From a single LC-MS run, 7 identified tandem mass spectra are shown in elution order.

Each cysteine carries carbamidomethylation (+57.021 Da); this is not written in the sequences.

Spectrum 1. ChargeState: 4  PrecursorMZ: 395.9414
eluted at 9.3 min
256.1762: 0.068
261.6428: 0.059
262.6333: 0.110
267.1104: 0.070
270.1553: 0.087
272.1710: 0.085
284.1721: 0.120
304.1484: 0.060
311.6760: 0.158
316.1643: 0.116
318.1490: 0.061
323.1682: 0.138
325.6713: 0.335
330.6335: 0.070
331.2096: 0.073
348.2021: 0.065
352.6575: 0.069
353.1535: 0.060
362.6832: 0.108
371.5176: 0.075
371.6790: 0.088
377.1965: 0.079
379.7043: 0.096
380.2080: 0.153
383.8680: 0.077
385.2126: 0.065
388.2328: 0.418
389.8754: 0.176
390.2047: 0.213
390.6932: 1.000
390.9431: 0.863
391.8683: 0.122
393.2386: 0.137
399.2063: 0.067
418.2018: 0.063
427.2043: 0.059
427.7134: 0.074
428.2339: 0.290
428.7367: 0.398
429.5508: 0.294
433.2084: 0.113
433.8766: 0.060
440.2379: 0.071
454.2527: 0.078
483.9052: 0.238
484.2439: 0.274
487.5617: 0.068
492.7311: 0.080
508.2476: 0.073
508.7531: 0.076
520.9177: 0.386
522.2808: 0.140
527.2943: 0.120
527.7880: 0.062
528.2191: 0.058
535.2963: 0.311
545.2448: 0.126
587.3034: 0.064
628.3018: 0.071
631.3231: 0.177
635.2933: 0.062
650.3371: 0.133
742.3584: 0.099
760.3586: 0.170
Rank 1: SPHQGQSVEFAEHK
Confidence: good, 90%
Runners-up: -
PTMs: none; Chemical formula: C68H101N21O23; Precursor error: -0.9 ppm
Ion assignments: 284.1721 y2 | 316.1643 y5 2+ | 318.1490 b6 2+ | 352.6575 b7-H2O 2+ | 353.1535 b7-NH3 2+ | 371.6790 y6-H2O 2+ | 484.2439 y4 | 631.3231 y5 | 635.2933 b6 | 742.3584 y6-H2O | 760.3586 y6
Probable co-eluting peptide: VRHEQFGVGR (3+), giving 256.1762 b2 | 331.2096 y3 | 388.2328 y4 | 393.2386 b3 | 522.2808 b4 | 535.2963 y5 | 650.3371 b5

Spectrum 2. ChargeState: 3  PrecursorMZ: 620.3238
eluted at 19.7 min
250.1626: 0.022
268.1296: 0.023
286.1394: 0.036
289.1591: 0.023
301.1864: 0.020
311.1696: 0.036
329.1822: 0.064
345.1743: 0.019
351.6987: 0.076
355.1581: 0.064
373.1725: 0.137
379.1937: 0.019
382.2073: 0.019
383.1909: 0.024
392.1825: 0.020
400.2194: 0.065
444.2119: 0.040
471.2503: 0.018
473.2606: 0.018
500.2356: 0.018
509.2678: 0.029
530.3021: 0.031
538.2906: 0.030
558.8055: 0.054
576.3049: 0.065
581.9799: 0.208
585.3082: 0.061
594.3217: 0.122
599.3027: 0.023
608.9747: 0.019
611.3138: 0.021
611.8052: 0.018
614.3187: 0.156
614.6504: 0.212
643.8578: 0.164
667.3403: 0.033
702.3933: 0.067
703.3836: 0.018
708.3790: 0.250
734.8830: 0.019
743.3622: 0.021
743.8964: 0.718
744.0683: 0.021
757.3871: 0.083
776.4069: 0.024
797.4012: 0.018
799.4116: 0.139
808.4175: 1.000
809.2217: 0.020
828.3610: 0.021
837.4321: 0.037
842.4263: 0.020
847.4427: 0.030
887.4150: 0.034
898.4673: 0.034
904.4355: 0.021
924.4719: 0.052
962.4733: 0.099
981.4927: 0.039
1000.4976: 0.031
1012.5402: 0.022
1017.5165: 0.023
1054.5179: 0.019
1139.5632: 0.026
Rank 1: DKEAEVAVISDEELRR
Confidence: firm, 99%
Runners-up: -
PTMs: none; Chemical formula: C77H131N23O30; Precursor error: +3.4 ppm
Ion assignments: 311.1696 KEA-H2O internal | 329.1822 KEA internal | 345.1743 a3 | 351.6987 y5 2+ | 355.1581 b3-H2O | 373.1725 b3 | 444.2119 b4 | 509.2678 y8 2+ | 558.8055 y9 2+ | 581.9799 y15 3+ | 594.3217 y10 2+ | 614.3187 p-H2O 3+ | 614.6504 p-NH3 3+ | 643.8578 y11 2+ | 702.3933 y5 | 708.3790 y12 2+ | 743.3622 b7 | 743.8964 y13 2+ | 799.4116 y6-H2O | 808.4175 y14 2+ | 842.4263 b8 | 887.4150 y7-NH3 | 1000.4976 y8-NH3 | 1139.5632 b11-H2O

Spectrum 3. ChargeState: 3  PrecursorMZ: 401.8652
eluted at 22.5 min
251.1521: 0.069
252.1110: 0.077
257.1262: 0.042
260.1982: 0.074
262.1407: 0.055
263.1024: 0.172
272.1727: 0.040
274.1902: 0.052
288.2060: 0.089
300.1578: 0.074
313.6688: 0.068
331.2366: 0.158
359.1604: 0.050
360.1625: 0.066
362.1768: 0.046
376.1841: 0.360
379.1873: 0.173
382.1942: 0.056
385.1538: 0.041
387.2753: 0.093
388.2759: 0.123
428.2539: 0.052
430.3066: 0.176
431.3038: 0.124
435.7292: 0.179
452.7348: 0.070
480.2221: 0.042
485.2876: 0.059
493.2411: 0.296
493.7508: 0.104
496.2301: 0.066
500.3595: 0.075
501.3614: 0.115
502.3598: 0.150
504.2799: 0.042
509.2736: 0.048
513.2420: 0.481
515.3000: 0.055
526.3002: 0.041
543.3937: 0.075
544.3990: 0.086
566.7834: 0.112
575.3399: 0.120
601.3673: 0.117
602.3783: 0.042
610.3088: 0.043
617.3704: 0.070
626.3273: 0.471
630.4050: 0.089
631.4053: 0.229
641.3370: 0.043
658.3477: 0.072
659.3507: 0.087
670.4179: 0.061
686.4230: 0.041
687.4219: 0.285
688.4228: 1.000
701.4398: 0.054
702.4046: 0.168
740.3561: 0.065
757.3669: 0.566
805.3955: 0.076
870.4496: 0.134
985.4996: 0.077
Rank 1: AFDLMLHNDK
Confidence: firm, 99%
Runners-up: -
PTMs: none; Chemical formula: C53H82N14O16S; Precursor error: -1.3 ppm
Ion assignments: 257.1262 y4 2+ | 262.1407 y2 | 313.6688 y5 2+ | 359.1604 y3-NH3 | 360.1625 DLM internal | 376.1841 y3 | 379.1873 y6 2+ | 382.1942 MLH internal | 435.7292 y7 2+ | 480.2221 LHND internal | 493.2411 y8 2+ | 513.2420 y4 | 566.7834 y9 2+ | 626.3273 y5 | 757.3669 y6 | 870.4496 y7

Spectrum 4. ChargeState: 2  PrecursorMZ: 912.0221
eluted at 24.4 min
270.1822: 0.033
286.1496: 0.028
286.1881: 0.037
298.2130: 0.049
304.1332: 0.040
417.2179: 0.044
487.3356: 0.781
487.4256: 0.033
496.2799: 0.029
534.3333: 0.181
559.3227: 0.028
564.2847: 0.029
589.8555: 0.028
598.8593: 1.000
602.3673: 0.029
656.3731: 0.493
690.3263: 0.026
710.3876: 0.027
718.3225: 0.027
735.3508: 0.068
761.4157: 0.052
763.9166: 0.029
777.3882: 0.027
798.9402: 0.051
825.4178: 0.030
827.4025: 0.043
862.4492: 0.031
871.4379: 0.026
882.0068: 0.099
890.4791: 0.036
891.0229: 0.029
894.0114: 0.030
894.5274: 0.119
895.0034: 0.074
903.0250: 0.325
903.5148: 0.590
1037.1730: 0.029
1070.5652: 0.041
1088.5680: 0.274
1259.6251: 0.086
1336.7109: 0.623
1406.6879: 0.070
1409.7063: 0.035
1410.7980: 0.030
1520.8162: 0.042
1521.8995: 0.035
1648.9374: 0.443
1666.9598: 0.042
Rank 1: LLAVDDERPVLDAIKR
Confidence: firm, 99%
Runners-up: -
PTMs: none; Chemical formula: C80H139N23O25; Precursor error: -0.9 ppm
Ion assignments: 286.1496 ER internal | 286.1881 y2-NH3 | 298.2130 b3 | 487.3356 y4 | 496.2799 PVLDA internal | 534.3333 y9 2+ | 589.8555 y10-H2O 2+ | 598.8593 y10 2+ | 602.3673 y5 | 656.3731 y11 2+ | 798.9402 y14 2+ | 903.0250 p-H2O 2+ | 903.5148 p-NH3 2+ | 1336.7109 b12 | 1648.9374 b15

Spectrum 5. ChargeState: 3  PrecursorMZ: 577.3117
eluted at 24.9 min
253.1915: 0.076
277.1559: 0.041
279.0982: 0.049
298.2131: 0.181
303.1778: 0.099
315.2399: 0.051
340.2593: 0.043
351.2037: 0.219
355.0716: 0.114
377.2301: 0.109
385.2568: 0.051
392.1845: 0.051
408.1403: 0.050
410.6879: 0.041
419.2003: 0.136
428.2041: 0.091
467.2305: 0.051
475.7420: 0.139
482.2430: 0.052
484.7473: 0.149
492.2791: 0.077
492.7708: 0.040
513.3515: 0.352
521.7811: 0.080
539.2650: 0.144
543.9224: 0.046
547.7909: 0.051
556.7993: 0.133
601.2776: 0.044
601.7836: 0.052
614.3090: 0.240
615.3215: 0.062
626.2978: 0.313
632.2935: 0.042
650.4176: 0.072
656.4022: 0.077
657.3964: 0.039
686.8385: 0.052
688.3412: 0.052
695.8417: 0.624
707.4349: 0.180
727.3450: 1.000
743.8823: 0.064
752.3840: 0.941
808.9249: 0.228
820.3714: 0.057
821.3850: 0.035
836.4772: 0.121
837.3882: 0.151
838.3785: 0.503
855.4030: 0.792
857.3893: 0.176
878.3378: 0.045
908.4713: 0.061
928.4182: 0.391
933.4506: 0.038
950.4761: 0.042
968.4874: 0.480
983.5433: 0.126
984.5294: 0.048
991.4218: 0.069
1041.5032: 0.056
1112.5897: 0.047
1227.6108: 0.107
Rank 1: ILLYDEFEGHPLRK
Confidence: firm, 99%
Runners-up: -
PTMs: none; Chemical formula: C81H124N20O22; Precursor error: -3.8 ppm
Ion assignments: 340.2593 b3 | 392.1845 LYD internal | 408.1403 YDE internal | 492.2791 y8 2+ | 513.3515 y4 | 547.7909 y9-H2O 2+ | 556.7993 y9 2+ | 614.3090 y10 2+ | 650.4176 y5 | 686.8385 y11-H2O 2+ | 695.8417 y11 2+ | 707.4349 y6 | 752.3840 y12 2+ | 808.9249 y13 2+ | 836.4772 y7 | 983.5433 y8 | 1112.5897 y9 | 1227.6108 y10

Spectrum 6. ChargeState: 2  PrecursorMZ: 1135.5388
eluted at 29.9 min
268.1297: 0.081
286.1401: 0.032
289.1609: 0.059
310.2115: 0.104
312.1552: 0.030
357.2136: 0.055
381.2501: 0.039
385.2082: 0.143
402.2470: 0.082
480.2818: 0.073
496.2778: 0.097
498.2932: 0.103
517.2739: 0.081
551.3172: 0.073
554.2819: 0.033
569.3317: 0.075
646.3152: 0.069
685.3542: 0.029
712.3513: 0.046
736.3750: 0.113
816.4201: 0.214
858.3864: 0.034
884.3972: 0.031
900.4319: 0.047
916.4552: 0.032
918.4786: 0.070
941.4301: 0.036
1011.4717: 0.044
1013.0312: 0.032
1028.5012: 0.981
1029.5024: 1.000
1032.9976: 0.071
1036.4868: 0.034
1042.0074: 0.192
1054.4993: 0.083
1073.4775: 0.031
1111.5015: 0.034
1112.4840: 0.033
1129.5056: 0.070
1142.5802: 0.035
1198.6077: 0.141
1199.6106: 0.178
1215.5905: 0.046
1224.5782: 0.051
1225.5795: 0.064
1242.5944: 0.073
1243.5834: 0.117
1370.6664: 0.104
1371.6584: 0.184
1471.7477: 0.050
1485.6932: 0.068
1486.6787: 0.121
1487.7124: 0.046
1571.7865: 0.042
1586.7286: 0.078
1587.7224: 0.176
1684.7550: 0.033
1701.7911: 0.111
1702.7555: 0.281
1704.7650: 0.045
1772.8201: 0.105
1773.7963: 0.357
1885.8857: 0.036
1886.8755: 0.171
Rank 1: TSPVLADTDGDGIPDGLEDLNR
Confidence: firm, 99%
Runners-up: -
PTMs: none; Chemical formula: C94H152N26O39; Precursor error: -3.5 ppm
Ion assignments: 268.1297 b3-H2O | 286.1401 b3 | 289.1609 y2 | 310.2115 PVL internal | 357.2136 a4 | 381.2501 PVLA internal | 385.2082 b4 | 402.2470 y3 | 480.2818 b5-H2O | 496.2778 PVLAD internal | 498.2932 b5 | 517.2739 y4 | 551.3172 b6-H2O | 569.3317 b6 | 646.3152 y5 | 816.4201 y7 | 900.4319 b9 | 1011.4717 y9-NH3 | 1028.5012 y9 | 1029.5024 y9 iso1 | 1032.9976 y20-NH3 2+ | 1111.5015 b12-H2O | 1129.5056 b12 | 1198.6077 y11 | 1199.6106 y11 iso1 | 1224.5782 b13-H2O | 1225.5795 b13-H2O iso1 | 1242.5944 b13 | 1370.6664 y13 | 1485.6932 y14 | 1586.7286 y15 | 1684.7550 y16-NH3 | 1772.8201 y17 | 1885.8857 y18

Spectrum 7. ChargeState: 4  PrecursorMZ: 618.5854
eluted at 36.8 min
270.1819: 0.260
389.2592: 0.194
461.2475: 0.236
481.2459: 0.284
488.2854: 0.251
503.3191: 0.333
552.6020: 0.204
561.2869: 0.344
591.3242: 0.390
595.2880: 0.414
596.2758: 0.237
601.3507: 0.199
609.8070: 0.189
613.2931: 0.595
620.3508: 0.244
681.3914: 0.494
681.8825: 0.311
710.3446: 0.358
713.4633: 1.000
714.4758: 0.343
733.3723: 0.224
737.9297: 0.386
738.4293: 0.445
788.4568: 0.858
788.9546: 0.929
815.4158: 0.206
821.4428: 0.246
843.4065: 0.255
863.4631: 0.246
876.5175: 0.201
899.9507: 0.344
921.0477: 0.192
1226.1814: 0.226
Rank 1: QIEQNPWTLLEDKYPIGSVIK
Confidence: good, 90%
Runners-up: -
PTMs: none; Chemical formula: C114H179N27O34; Precursor error: +0.7 ppm
Ion assignments: 481.2459 b4-H2O | 503.3191 y5 | 595.2880 b5-H2O | 596.2758 b5-NH3 | 613.2931 b5 | 620.3508 y16 3+ | 681.3914 y12 2+ | 710.3446 b6 | 713.4633 y7 | 737.9297 y13 2+ | 738.4293 y13 2+ iso1 | 788.4568 y14 2+ | 788.9546 y14 2+ iso1 | 876.5175 y8

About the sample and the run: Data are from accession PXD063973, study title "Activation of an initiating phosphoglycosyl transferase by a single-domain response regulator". Species: Myxococcus xanthus DK 1622. Conditions of this sample: strain: DK1622 background; material: cells. The enzyme used for digestion was trypsin. Fragmentation: HCD; instrument: Orbitrap Exploris 480.